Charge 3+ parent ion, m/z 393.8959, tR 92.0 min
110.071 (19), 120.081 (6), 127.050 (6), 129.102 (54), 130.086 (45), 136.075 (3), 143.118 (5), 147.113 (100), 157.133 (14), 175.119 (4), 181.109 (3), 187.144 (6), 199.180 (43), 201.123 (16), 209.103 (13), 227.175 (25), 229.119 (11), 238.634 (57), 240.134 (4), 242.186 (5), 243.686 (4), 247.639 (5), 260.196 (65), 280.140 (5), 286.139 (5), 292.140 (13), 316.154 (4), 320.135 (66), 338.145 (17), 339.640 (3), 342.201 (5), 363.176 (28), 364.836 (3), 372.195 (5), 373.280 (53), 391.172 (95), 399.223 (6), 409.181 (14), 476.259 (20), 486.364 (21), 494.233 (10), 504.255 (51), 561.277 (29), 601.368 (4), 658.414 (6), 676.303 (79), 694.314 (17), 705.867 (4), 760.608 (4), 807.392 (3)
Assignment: EAHALGDILIK, confident
Modified residues: none
Elemental formula: C53H90N14O16
Theoretical neutral mass: 1178.6659 Da
Precursor mass error: -0.0 ppm
Share of listed intensity explained: 81%
Bond coverage: 7 of 10
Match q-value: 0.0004
Protein: Formyltetrahydrofolate deformylase (purU, B9L5K7)
Location: 89-99
Order not shown by the fragments: E1-H3, G6-D7
Ions assigned: y1 (147.113) | b4-H2O (391.172) | b7-H2O (676.303) | b3-H2O (320.135) | y2 (260.196) | y1-H2O (129.102) | y3 (373.280) | b5-H2O (504.255) | y1-NH3 (130.086) | internal IL-CO (199.180) | b6-H2O (561.277) | internal IL (227.175) | y4 (486.364) | imm. H (110.071) | b7 (694.314) | b3 (338.145) | internal DI-CO (201.123) | b4 (409.181) | internal AH (209.103) | internal DI (229.119) | internal LGDI (399.223) | y6 (658.414) | y3^2 (187.144) | internal AHA (280.140) | internal DIL (342.201) | internal LGD (286.139) | y2-H2O (242.186) | y4^2 (243.686) | b8 (807.392) | internal AH-CO (181.109)

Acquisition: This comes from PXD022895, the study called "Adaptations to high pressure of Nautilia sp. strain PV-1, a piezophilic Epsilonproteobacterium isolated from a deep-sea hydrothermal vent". The material is from Nautilia sp. PV-1. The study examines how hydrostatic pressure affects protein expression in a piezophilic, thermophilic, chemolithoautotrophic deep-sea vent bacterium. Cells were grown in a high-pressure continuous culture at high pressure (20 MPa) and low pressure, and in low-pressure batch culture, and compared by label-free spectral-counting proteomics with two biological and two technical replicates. The sample: strain: PV-1; material: cells; genome: NZ_CP026530. Proteolysis: trypsin. Analysis was carried out on Q Exactive HF.